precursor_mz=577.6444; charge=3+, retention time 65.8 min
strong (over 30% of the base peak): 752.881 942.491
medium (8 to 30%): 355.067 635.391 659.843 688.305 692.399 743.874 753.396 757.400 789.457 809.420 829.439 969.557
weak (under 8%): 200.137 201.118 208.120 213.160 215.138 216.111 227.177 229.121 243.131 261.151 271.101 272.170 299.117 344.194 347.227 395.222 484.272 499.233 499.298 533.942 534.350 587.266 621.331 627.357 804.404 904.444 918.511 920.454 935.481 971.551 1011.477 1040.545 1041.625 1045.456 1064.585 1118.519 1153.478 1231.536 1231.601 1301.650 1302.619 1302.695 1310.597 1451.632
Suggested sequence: LLWERDEPGTFLVR
ID confidence: 99%
Molecular formula: C80H123N21O22
Monoisotopic mass: 1729.9152 Da
Mass error: -2.2 ppm
Share of listed intensity explained: 43%
Backbone bonds with an ion: 8 of 13
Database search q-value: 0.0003
Neutral mass: 1729.911 Da
Order not shown by the fragments: E4-D6, F11-R14
Annotation: internal LV at 213.160, b2 at 227.177, y4 at 534.350, y5 at 635.391, y11²⁺ at 659.843, y6 at 692.399, y12-H2O²⁺ at 743.874, y12²⁺ at 752.881, y7 at 789.457, y13²⁺ at 809.420, y8 at 918.511, y11-NH3 at 1301.650

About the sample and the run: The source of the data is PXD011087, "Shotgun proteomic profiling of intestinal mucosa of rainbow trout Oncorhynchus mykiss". The sample analysed here came from Oncorhynchus mykiss. The sample: material: posterior intestinal mucosa; treatment: Yersinia ruckeri biotype 2 (A7959-11) bath exposure; time: 3 days post exposure; extract: FASP tryptic digest. Digest: trypsin. Instrument for these spectra: TripleTOF 5600.